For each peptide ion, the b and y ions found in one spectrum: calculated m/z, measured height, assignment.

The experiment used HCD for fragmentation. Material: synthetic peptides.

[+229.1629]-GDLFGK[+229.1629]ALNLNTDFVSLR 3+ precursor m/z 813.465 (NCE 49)
175.12|51 (y(1)),287.19|11 (b(1)),288.20|8 (y(2)),375.24|7 (y(3)),402.22|100 (b(2)),
474.30|5 (y(4)),476.25|2 (y(8)²⁺),515.30|28 (b(3)),538.83|16 (b(6)²⁺),574.35|13 (b(7)²⁺),
621.37|39 (y(5)),630.89|6 (b(8)²⁺),662.37|15 (b(4)),687.91|10 (b(9)²⁺),719.39|13 (b(5)),
801.47|1 (b(11)²⁺),837.45|3 (y(7)),951.49|2 (y(8)),1064.57|2 (y(9)),1076.65|2 (b(6)),
1178.62|1 (y(10)),1362.74|1 (y(12))

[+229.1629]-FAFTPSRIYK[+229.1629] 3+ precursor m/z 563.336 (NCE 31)
376.28|54 (y(1)),377.24|33 (b(1)),404.77|7 (y(4)²⁺),448.28|35 (b(2)),496.81|16 (y(6)²⁺),
518.79|52 (b(7)²⁺),539.34|91 (y(2)),547.33|13 (y(7)²⁺),575.33|10 (b(8)²⁺),595.34|51 (b(3)),
620.87|19 (y(8)²⁺),652.42|69 (y(3)),656.38|58 (y(9)²⁺),696.39|100 (b(4)),880.48|9 (b(6)),
992.61|8 (y(6))

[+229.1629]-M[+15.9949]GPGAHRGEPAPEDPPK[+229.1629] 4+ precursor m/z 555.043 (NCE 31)
237.17|12 (y(2)²⁺),285.69|100 (y(3)²⁺),343.21|5 (y(4)²⁺),376.28|14 (y(1)),380.19|3 (b(9)³⁺),
412.54|6 (b(10)³⁺),436.22|8 (b(11)³⁺),456.26|10 (y(6)²⁺),468.57|3 (b(12)³⁺),473.33|79 (y(2)),
511.59|4 (b(13)³⁺),549.93|21 (b(14)³⁺),569.78|11 (b(9)²⁺),570.38|41 (y(3)),582.28|1 (b(15)³⁺),
618.31|4 (b(10)²⁺),653.83|82 (b(11)²⁺),685.41|5 (y(4)),766.88|15 (b(13)²⁺),814.45|1 (y(5)),
824.39|60 (b(14)²⁺)

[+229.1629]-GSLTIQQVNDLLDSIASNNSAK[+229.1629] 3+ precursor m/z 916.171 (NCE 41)
287.19|4 (b(1)),374.22|9 (b(2)),376.28|70 (y(1)),447.31|36 (y(2)),487.31|28 (b(3)),
534.34|27 (y(3)),588.36|100 (b(4)),648.39|20 (y(4)),701.44|85 (b(5)),762.43|18 (y(5)),
829.50|72 (b(6)),849.46|42 (y(6)),920.50|52 (y(7)),957.56|62 (b(7)),1033.58|4 (y(8)),
1056.63|18 (b(8)),1120.62|7 (y(9)),1170.67|5 (b(9)),1235.64|11 (y(10)),1285.69|22 (b(10)),
1348.73|4 (y(11)),1398.78|5 (b(11))

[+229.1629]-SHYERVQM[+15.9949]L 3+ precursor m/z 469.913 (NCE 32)
132.10|12 (y(1)),227.63|20 (b(2)²⁺),279.14|7 (y(2)),309.17|5 (b(3)²⁺),317.20|10 (b(1)),
373.69|5 (b(4)²⁺),396.21|3 (y(6)²⁺),451.74|26 (b(5)²⁺),454.26|51 (b(2)),501.27|14 (b(6)²⁺),
565.30|100 (b(7)²⁺),617.32|2 (b(3)),638.82|19 (b(8)²⁺),662.37|3 (y(5)),746.37|1 (b(4)),
791.41|6 (y(6)),954.47|3 (y(7))

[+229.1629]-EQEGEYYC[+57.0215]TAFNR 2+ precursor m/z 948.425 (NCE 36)
175.12|68 (y(1)),289.16|14 (y(2)),359.21|91 (b(1)),436.23|14 (y(3)),487.27|51 (b(2)),
507.27|24 (y(4)),608.32|16 (y(5)),616.31|49 (b(3)),673.34|18 (b(4)),768.35|22 (y(6)),
802.38|100 (b(5)),931.41|17 (y(7)),965.44|78 (b(6)),1094.47|34 (y(8)),1128.50|32 (b(7)),
1280.54|36 (y(10)),1288.54|17 (b(8)),1389.58|14 (b(9)),1409.58|18 (y(11)),1537.64|28 (y(12)),
1721.73|26 (b(12))

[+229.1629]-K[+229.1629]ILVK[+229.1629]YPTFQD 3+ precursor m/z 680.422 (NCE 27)
134.04|2 (y(1)),262.10|21 (y(2)),294.22|13 (b(1)²⁺),350.76|23 (b(2)²⁺),407.30|40 (b(3)²⁺),
409.17|13 (y(3)),456.84|36 (b(4)²⁺),607.27|36 (y(5)),613.83|2 (y(8)²⁺),635.46|85 (b(5)²⁺),
700.51|4 (b(2)),717.00|100 (b(6)²⁺),770.34|21 (y(6)),813.60|2 (b(3)),816.05|26 (b(8)²⁺),
889.58|30 (b(9)²⁺),1127.59|11 (y(7)),1226.66|9 (y(8)),1339.75|2 (y(9))

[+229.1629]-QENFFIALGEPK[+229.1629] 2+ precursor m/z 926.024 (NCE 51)
358.23|93 (b(1)),376.28|32 (y(1)),473.33|60 (y(2)),487.27|81 (b(2)),601.31|100 (b(3)),
659.39|3 (y(4)),748.38|45 (b(4)),895.45|19 (b(5)),1008.54|3 (b(6))